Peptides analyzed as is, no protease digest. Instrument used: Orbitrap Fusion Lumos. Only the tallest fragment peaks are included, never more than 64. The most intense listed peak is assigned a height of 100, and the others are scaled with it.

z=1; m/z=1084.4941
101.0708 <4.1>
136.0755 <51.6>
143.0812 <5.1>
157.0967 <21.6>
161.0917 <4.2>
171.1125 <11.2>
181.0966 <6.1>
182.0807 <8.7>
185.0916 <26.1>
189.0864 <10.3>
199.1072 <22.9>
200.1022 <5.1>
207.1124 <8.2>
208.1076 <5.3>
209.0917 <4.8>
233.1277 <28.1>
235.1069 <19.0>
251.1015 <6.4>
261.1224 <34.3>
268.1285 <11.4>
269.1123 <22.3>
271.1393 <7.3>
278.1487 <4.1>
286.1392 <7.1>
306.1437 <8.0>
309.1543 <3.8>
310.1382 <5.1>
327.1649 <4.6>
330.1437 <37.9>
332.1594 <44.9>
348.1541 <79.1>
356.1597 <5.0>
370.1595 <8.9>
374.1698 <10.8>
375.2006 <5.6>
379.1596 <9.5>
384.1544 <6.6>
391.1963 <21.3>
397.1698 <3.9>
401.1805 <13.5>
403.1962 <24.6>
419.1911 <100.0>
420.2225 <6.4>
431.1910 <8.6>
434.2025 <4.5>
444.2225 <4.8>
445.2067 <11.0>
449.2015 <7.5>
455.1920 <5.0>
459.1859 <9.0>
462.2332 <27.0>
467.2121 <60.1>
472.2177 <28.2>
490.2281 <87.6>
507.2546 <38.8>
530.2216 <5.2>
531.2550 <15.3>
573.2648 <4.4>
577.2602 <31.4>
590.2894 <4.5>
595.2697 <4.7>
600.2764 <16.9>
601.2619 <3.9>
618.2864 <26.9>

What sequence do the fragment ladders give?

The uncharged mass of the precursor at m/z 1084.4941 (1+) is 1083.487 Da.

y fragments, read from the C-terminus, starting with one water and one proton (19.018):
y1 182.0807: +163.0629 = Y
y2 269.1123: +87.0316 = S
y3 370.1595: +101.0472 = T
y4 467.2121: +97.0526 = P
y5 595.2697: +128.0576 = Q
Difference between MH+ and the last y ion: 489.22 = an unassigned stretch

b series, N-terminal residue first, counted from a proton (1.007):
b2 185.0916: +184.0843 = perhaps P + S (order unknown)
b3 348.1541: +163.0625 = Y
b4 419.1911: +71.0370 = A
b5 490.2281: +71.0370 = A
b6 618.2864: +128.0583 = Q

The steps fix {184.0843}YAAQPTSY, where a mass stands for residues that they leave open.

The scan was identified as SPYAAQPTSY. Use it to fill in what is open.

184.0843: SP, 184.085 by calculation
Total: 1083.487 Da calculated, 1083.487 Da from the precursor.

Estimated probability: 99%
What each peak is: 101.07 imm Q, 136.08 imm Y, 143.08 AA internal, 157.10 a2, 161.09 TS-CO internal, 171.11 PT-CO internal, 181.10 PT-H2O internal, 182.08 y1, 185.09 b2, 189.09 TS internal, 199.11 PT internal, 200.10 AQ internal, 207.11 YA-CO internal, 233.13 PY-CO internal, 235.11 YA internal, 251.10 y2-H2O, 261.12 PY internal, 268.13 PTS-H2O internal, 269.11 y2, 271.14 AAQ internal, 286.14 PTS internal, 306.14 YAA internal, 309.15 QPT-H2O internal, 327.16 QPT internal, 332.16 PYA internal, 348.15 b3, 370.16 y3, 391.20 a4, 403.20 PYAA internal, 419.19 b4, 434.20 YAAQ internal, 449.20 y4-H2O, 462.23 a5, 467.21 y4, 472.22 b5-H2O, 490.23 b5, 531.26 PYAAQ internal, 577.26 y5-H2O, 590.29 a6, 595.27 y5, 600.28 b6-H2O, 601.26 b6-NH3, 618.29 b6